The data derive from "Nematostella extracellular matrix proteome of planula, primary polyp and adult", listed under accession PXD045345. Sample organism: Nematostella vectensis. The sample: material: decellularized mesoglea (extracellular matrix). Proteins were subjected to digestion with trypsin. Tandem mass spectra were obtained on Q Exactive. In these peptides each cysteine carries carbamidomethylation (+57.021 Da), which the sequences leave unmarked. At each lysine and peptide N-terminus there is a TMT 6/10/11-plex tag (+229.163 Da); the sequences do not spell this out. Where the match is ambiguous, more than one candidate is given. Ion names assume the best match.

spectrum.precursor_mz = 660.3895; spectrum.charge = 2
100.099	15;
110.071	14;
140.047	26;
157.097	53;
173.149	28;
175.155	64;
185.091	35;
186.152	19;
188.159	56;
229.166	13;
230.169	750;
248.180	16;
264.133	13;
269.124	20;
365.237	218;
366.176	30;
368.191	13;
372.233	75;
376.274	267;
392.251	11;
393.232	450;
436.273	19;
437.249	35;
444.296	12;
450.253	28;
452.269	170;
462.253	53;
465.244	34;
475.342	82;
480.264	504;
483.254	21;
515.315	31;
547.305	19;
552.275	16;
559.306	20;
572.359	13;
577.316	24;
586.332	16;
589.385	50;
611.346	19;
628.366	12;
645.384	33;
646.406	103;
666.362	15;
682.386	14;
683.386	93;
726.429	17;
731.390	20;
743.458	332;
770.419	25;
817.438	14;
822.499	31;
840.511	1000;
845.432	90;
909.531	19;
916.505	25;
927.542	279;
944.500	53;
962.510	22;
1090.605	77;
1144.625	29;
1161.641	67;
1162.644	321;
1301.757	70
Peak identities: 376.274 y1 | 475.342 y2 | 589.385 y3 | 646.406 y4 | 743.458 y5 | 372.233 y5++ | 840.511 y6 | 927.542 y7 | 393.232 b1 | 480.264 b2 | 577.316 b3 | 731.390 b5 | 845.432 b6 | 944.500 b7 | 572.359 y3-NH3 | 726.429 y5-NH3 | 909.531 y7-H2O | 462.253 b2-H2O | 559.306 b3-H2O | 365.237 a1 | 452.269 a2 | 817.438 a6 | 916.505 a7 | 157.097 int(SP-CO) | 185.091 int(SP) | 269.124 int(PGN) | 366.176 int(PPGN) | 368.191 int(PGNV) | 465.244 int(PPGNV) | 230.169 intact tag
Best candidate: YSPPGNVK (very high, 99%)
Modified residues: only the fixed ones
Calculated mass: 1318.7651 Da
Backbone bonds with an ion: 7 of 7
Residues the ladder does not order: none